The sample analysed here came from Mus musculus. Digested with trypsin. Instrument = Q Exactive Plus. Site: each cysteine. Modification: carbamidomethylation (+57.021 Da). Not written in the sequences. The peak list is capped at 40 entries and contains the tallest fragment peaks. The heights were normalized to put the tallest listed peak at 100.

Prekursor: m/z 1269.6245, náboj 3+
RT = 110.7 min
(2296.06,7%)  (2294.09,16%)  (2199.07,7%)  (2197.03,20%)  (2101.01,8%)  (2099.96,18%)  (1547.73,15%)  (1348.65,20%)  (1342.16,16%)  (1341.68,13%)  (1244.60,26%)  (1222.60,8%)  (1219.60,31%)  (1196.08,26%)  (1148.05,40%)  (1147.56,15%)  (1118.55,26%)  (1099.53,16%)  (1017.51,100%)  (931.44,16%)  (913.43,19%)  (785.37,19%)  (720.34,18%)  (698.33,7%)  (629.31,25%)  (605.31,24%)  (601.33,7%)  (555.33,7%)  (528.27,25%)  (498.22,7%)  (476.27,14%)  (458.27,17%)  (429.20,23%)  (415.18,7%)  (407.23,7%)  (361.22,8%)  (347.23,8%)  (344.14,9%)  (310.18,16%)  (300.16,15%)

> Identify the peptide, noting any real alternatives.
ALDEVTSSQPPPPPPPPPPTQEAQETTPSLDEELSK
Match confidence: 99%
Alternatives: -

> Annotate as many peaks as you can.
b3 300.16
DEV internal 344.14
y3 347.23
b4 429.20
y4 476.27
b5 528.27
y5 605.31
b6 629.31
b7-H2O 698.33
y6 720.34
b8-H2O 785.37
b9-H2O 913.43
b9 931.44
y9 1017.51
y10 1118.55
y21^2 1147.56
y22^2 1196.08
y11 1219.60
b12 1222.60
y23^2 1244.60
y25^2 1341.68
y12 1348.65
y14 1547.73
y19 2099.96
y20 2197.03
y21 2294.09

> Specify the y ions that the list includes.
y3, y4, y5, y6, y9, y10, y11, y12, y14, y19, y20, y21, y22, y23 and y25.

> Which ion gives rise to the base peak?
The ion observed at m/z 1017.51 is y9. It represents the last 9 residues (PSLDEELSK), charge 1+.

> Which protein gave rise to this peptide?
Drebrin (Dbn1, Q9QXS6), residues 403 to 438.

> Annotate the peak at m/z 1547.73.
The ion y14 gives the peak at m/z 1547.73; it corresponds to the last 14 residues (AQETTPSLDEELSK), charge 1+.